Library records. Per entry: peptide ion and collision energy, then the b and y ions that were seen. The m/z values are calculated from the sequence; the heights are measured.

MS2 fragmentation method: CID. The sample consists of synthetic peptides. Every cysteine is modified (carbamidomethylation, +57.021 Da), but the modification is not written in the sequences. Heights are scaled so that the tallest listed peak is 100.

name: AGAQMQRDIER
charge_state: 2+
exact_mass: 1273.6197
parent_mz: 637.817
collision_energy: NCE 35
masses: [200.103, 304.162, 328.162, 344.690, 372.185, 408.720, 417.246, 459.202, 474.240, 486.240, 532.273, 538.269, 573.788, 587.261, 602.299, 688.374, 743.362, 816.432, 858.389, 947.473, 971.473, 1075.531, 1100.515, 1146.568]
heights: [4.34, 4.02, 5.41, 0.95, 1.96, 2.26, 67.53, 24.11, 4.97, 5.14, 24.63, 8.78, 22.49, 3.69, 14.51, 2.85, 10.02, 2.06, 100.00, 4.54, 12.89, 1.18, 60.79, 7.99]
ann: ["b3", "y2", "b4", "y5(2+)", "b7(2+)", "y6(2+)", "y3", "b5", "y7(2+)", "b9(2+)", "y4", "y8(2+)", "y9(2+)", "b6", "y10(2+)", "y5", "b7", "y6", "b8", "y7", "b9", "y8", "b10", "y9"]

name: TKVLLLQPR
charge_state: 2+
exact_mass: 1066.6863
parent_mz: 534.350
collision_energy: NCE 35
masses: [175.119, 230.150, 257.161, 272.172, 313.703, 329.218, 370.245, 400.230, 419.779, 442.302, 447.295, 483.827, 513.314, 555.386, 626.398, 668.471, 739.482, 796.529, 838.551, 893.582, 966.646]
heights: [1.35, 30.52, 0.50, 20.63, 0.38, 27.05, 0.41, 29.83, 0.25, 20.23, 0.23, 4.30, 50.98, 25.17, 40.31, 24.23, 85.64, 20.52, 100.00, 0.25, 0.04]
ann: ["y1", "b2", "y4(2+)", "y2", "y5(2+)", "b3", "y6(2+)", "y3", "y7(2+)", "b4", "b8(2+)", "y8(2+)", "y4", "b5", "y5", "b6", "y6", "b7", "y7", "b8", "y8"]

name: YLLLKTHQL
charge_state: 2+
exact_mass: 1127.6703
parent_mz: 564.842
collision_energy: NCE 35
masses: [260.160, 277.155, 313.685, 370.227, 390.239, 397.219, 426.769, 435.266, 483.311, 498.267, 499.295, 503.323, 626.362, 631.418, 732.465, 739.446, 852.530, 869.524, 965.614, 997.583]
heights: [7.02, 52.93, 0.75, 3.74, 37.50, 7.39, 58.01, 1.92, 17.13, 27.22, 100.00, 12.10, 41.58, 2.62, 5.06, 53.03, 72.61, 32.06, 1.21, 0.59]
ann: ["y2", "b2", "y5(2+)", "y6(2+)", "b3", "y3", "y7(2+)", "b7(2+)", "y8(2+)", "y4", "b8(2+)", "b4", "y5", "b5", "b6", "y6", "y7", "b7", "y8", "b8"]

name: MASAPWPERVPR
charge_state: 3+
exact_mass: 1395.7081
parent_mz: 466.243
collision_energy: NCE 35
masses: [136.589, 175.119, 186.124, 203.085, 264.174, 272.172, 290.117, 361.154, 371.240, 377.222, 458.207, 470.262, 513.745, 518.788, 527.341, 554.307, 563.279, 597.823, 633.341, 644.286, 656.384, 741.339, 870.381]
heights: [0.04, 14.26, 0.65, 17.83, 0.14, 6.00, 3.33, 14.09, 4.17, 4.75, 13.18, 2.37, 4.57, 42.53, 8.33, 12.27, 2.15, 100.00, 59.81, 0.36, 0.62, 1.32, 1.06]
ann: ["y2(2+)", "y1", "y3(2+)", "b2", "y4(2+)", "y2", "b3", "b4", "y3", "y6(2+)", "b5", "y7(2+)", "b9(2+)", "y8(2+)", "y4", "y9(2+)", "b10(2+)", "y10(2+)", "y11(2+)", "b6", "y5", "b7", "b8"]

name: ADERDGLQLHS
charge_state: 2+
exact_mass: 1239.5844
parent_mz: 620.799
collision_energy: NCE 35
masses: [187.071, 243.109, 294.125, 299.171, 316.114, 356.193, 379.177, 385.196, 443.207, 463.246, 472.215, 484.251, 499.749, 527.767, 568.278, 585.281, 587.242, 597.336, 644.263, 654.357, 757.348, 769.384, 885.406, 925.485, 998.490, 1135.549]
heights: [0.18, 3.73, 0.05, 0.13, 0.12, 1.95, 0.82, 0.21, 0.71, 2.98, 0.73, 3.16, 1.26, 100.00, 34.77, 2.37, 5.19, 0.90, 0.37, 3.88, 2.29, 1.16, 7.76, 0.45, 23.22, 0.07]
ann: ["b2", "y2", "b5(2+)", "y5(2+)", "b3", "y3", "b7(2+)", "y7(2+)", "b8(2+)", "y8(2+)", "b4", "y4", "b9(2+)", "y9(2+)", "b10(2+)", "y10(2+)", "b5", "y5", "b6", "y6", "b7", "y7", "b8", "y8", "b9", "b10"]

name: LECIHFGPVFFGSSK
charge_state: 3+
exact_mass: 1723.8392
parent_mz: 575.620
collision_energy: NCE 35
masses: [234.145, 243.134, 263.137, 321.177, 327.157, 336.671, 378.198, 403.165, 429.202, 434.732, 463.243, 477.729, 516.249, 525.267, 527.263, 536.777, 600.797, 605.306, 653.308, 661.848, 672.335, 674.331, 702.842, 741.864, 746.358, 771.404, 789.874, 800.376, 806.385, 857.397, 868.456, 925.478, 954.450, 1053.519, 1072.546, 1200.587, 1209.605, 1347.655]
heights: [0.65, 11.51, 1.14, 0.62, 0.88, 1.66, 7.33, 5.26, 3.96, 13.13, 3.60, 2.64, 1.38, 8.42, 9.45, 7.68, 1.74, 11.07, 8.00, 11.63, 19.03, 2.34, 0.44, 100.00, 0.26, 3.40, 0.17, 1.14, 24.89, 5.41, 6.05, 6.02, 0.40, 2.05, 3.77, 0.89, 0.32, 0.18]
ann: ["y2", "b2", "y5(2+)", "y3", "b5(2+)", "y6(2+)", "y4", "b3", "b7(2+)", "y8(2+)", "y9(2+)", "b8(2+)", "b4", "y5", "b9(2+)", "y10(2+)", "b10(2+)", "y11(2+)", "b5", "y12(2+)", "y6", "b11(2+)", "b12(2+)", "y13(2+)", "b13(2+)", "y7", "b14(2+)", "b6", "y14(2+)", "b7", "y8", "y9", "b8", "b9", "y10", "b10", "y11", "b11"]